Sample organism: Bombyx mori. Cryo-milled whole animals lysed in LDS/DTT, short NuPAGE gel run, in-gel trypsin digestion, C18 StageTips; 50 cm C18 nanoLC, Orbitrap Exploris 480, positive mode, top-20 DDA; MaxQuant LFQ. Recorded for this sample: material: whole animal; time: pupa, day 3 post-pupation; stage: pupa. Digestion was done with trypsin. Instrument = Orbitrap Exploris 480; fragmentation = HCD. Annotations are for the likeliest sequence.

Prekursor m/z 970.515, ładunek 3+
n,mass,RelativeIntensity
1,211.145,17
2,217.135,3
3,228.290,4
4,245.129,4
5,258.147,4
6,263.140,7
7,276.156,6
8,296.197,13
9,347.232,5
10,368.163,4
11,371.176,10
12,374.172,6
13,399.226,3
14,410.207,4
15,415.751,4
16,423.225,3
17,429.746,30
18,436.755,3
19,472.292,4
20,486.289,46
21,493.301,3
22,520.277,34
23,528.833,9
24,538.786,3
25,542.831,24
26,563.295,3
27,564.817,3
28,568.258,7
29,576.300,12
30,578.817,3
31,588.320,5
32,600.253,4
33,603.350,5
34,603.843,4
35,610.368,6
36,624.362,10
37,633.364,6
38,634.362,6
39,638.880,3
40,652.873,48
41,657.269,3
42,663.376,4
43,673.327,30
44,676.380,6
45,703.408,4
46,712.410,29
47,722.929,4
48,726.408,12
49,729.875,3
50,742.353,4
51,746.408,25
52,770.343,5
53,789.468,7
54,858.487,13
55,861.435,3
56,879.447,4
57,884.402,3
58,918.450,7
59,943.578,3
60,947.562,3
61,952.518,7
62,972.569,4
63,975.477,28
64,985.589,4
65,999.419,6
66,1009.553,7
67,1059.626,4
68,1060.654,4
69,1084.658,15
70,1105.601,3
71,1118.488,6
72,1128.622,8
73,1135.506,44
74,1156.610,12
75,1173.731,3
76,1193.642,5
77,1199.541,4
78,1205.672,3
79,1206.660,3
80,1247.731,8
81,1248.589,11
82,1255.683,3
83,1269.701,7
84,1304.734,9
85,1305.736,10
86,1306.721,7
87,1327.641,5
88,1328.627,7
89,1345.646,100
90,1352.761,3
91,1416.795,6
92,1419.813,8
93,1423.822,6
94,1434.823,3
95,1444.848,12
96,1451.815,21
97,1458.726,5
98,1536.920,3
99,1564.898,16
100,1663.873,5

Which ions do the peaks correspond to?
| m/z | ion |
|---|---|
| 347.23 | y3 +SLK |
| 576.30 | y5 +ND |
| 746.41 | y7 +GI |
| 861.44 | y8 +D |
| 918.45 | y9 +G |
| 975.48 | y10 +G |
| 1135.51 | y11 +C(cam) |
| 568.26 | y11^2+ |
| 1248.59 | y12 +I |
| 1345.65 | y13 +P |
| 673.33 | y13^2+ |
| 1458.73 | y14 +I |
| 729.88 | y14^2+ |
| 296.20 | b3 +VPV |
| 858.49 | b8 |
| 429.75 | b8^2+ |
| 486.29 | b9^2+ +L |
| 1084.66 | b10 +L |
| 542.83 | b10^2+ |
| 1247.73 | b11 +Y |
| 624.36 | b11^2+ |
| 1304.73 | b12 +G |
| 652.87 | b12^2+ |
| 1451.82 | b13 +F |
| 726.41 | b13^2+ |
| 1564.90 | b14 +I |
| 1118.49 | y11-NH3 |
| 1327.64 | y13-H2O |
| 1328.63 | y13-NH3 |
| 603.35 | b6-NH3 |
| 703.41 | b7-H2O |
| 1423.82 | a13 |
| 211.15 | internal IP |
| 368.16 | internal YGF |
| 371.18 | internal PIC(cam) |
| 563.30 | internal PNLTH |
| 676.38 | internal PNLTHL |
| 1305.74 | b12 isotope |

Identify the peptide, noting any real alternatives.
{"VPVPNLTHLLYGFIPIC(cam)GGDGINDSLK": 0.99}

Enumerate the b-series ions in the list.
b3, b8, b9, b10, b11, b12, b13 and b14.

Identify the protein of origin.
GH18 domain-containing protein (100141460, A0A8R2LVZ8), residues 212 to 238 (other genes whose proteins hold it: 1).